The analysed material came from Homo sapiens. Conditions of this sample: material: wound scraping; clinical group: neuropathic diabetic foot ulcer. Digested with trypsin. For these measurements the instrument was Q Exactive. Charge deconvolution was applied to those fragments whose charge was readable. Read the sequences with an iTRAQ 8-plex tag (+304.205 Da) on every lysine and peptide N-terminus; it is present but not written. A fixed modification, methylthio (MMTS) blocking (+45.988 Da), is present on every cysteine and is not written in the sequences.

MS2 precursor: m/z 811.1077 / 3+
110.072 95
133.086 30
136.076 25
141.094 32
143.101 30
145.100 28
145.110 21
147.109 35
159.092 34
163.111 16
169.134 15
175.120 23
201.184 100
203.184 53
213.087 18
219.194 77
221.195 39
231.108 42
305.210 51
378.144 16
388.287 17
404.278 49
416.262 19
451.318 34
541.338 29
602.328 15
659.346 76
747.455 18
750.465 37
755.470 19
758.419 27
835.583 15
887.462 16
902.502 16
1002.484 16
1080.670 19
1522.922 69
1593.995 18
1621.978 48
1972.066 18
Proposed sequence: AQRGAGAGAAEPGPPRTPRPGR
Assignment confidence: 25%
Other possibilities: VHILDTESFETTFGPK picked at isotope +2 [25%]
Measured neutral mass: 2430.301 Da
Peaks accounted for, taking the likeliest candidate: 305.210: tag ion, 758.419: y15++, 175.120: y1+